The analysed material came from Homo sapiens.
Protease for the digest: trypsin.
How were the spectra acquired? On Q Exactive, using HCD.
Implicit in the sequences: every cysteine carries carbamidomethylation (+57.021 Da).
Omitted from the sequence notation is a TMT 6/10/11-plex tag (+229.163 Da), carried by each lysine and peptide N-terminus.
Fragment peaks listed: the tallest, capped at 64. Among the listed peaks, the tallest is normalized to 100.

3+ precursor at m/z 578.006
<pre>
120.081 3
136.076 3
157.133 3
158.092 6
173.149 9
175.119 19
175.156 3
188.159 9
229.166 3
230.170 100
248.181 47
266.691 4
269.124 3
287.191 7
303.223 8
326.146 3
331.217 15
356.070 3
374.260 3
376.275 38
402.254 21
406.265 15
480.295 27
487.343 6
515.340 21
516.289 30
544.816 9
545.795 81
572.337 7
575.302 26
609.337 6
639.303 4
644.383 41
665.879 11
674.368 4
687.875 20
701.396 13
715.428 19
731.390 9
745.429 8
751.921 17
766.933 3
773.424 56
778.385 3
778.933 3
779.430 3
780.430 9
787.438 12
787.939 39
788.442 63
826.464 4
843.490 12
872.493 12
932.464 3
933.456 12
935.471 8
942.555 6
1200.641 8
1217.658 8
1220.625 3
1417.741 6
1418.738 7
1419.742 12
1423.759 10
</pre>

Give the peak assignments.
y1 +K at 376.275, y2(2+) +R at 266.691, y6(2+) at 480.295, y7(2+) +E at 544.816, y8 +E at 1217.658, y8(2+) at 609.337, y9(2+) +I at 665.879, y10(2+) +A at 701.396, b1 +T at 331.217, b2 +A at 402.254, b3 +I at 515.340, b4 +E at 644.383, b5 +E at 773.424, b6 +V at 872.493, y4-17 at 715.428, y5-17 at 843.490, y6-17 at 942.555, a1 at 303.223, a2 at 374.260, a3 at 487.343, a5 at 745.429, intact tag at 230.170

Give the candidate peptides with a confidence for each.
TAIEEVQAERK
Confidence: 0.99

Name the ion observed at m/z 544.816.
m/z 544.816 is due to y7(2+), that is, the last 7 residues (EVQAERK), charge 2+.

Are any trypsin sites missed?
1, after R10.

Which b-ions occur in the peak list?
b1, b2, b3, b4, b5 and b6.